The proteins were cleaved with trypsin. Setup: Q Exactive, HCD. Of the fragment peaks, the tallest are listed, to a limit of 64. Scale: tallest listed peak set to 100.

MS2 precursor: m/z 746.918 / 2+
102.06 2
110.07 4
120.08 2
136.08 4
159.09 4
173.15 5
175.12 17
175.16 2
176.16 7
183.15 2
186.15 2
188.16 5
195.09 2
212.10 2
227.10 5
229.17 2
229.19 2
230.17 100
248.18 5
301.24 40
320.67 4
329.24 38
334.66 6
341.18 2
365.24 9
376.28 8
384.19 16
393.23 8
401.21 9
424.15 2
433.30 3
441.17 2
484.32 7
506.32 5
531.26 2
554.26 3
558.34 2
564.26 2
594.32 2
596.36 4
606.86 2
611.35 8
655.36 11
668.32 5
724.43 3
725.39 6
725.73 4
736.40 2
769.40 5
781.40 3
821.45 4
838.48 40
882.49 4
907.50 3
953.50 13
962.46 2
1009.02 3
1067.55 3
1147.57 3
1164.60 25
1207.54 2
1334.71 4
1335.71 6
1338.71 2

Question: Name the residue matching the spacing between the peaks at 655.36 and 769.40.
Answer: A residue mass of 114.04, that of asparagine (N), matches the observed gap of 114.04.

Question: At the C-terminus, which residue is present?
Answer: R (arginine).

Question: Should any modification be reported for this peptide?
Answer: Yes. Reportable: a TMT 6/10/11-plex tag on the N-terminus and deamidation on N4.

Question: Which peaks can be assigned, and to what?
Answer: Imm-E (102.06), y1 (175.12), internal-PN (212.10), internal-PE (227.10), intact tag (230.17), a1 (301.24), b1 (329.24), y3-NH3 (384.19), y3 (401.21), internal-PNN[Deamidated]N (441.17), internal-PNN[Deamidated]NL (554.26), y5-NH3 (594.32), y5 (611.35), b4 (655.36), y6 (724.43), b5 (769.40), y7-NH3 (821.45), y7 (838.48), b6 (882.49), y8 (953.50), y9 (1067.55), y10-NH3 (1147.57), y10 (1164.60)

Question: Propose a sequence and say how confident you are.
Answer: [TMT6plex]-VPNN[Deamidated]NLPIPER
Confidence in the match: near certain
Other possibilities: none close

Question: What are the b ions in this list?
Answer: b1, b4, b5 and b6.

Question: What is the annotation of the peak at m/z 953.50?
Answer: m/z 953.50 = y8; the last 8 residues (NNLPIPER), charge 1+.

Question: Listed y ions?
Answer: y1, y3, y5, y6, y7, y8, y9 and y10.